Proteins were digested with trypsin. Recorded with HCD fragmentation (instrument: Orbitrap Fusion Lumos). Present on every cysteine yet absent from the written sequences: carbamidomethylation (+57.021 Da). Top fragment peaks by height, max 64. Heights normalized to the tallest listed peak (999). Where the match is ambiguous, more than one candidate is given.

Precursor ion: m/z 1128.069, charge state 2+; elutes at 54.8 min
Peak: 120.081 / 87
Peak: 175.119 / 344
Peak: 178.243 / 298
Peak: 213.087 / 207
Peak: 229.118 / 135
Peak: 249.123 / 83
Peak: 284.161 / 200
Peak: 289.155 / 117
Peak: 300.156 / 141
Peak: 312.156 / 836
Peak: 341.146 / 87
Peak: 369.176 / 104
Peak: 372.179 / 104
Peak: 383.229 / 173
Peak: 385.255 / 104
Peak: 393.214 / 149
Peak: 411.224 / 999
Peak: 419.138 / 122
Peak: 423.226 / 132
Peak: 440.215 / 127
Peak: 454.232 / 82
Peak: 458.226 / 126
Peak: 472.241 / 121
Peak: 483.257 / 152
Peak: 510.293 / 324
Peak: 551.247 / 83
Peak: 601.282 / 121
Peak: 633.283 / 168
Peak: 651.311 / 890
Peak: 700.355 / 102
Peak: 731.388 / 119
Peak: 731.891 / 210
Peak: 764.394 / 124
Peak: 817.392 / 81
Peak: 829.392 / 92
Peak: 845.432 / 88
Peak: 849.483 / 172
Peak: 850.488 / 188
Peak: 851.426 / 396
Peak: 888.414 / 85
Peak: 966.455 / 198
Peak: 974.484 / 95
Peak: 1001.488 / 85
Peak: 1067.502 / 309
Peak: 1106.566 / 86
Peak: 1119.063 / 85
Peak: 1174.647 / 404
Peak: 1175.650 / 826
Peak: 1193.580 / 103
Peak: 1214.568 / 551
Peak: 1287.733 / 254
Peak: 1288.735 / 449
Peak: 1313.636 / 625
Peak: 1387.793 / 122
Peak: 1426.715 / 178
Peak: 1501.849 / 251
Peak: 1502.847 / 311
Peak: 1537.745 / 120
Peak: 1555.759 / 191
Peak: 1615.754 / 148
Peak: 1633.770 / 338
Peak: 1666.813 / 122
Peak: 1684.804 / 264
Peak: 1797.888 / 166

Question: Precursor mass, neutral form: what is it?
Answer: In daltons, 2254.123, from (m/z − 1.00728) × 2.

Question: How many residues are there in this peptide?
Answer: 20 amino acid residues.

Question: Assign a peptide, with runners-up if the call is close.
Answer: VEASAIEEIVFTDSIPYTDR, probability 0.90

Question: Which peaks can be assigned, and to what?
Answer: 120.081 is imm. F, 175.119 is y1, 229.118 is b2, 300.156 is b3, 369.176 is b4-H2O, 372.179 is int(IEE), 440.215 is b5-H2O, 458.226 is b5, 651.311 is y5, 700.355 is b7, 764.394 is y6, 829.392 is b8, 851.426 is y7, 966.455 is y8, 1067.502 is y9, 1119.063 is precursor-H2O++, 1214.568 is y10, 1313.636 is y11, 1426.715 is y12, 1537.745 is y13-H2O, 1555.759 is y13, 1666.813 is y14-H2O, 1684.804 is y14, 1797.888 is y15

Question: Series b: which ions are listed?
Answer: b2, b3, b5, b7 and b8.

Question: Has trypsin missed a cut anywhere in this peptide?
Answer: The peptide contains none.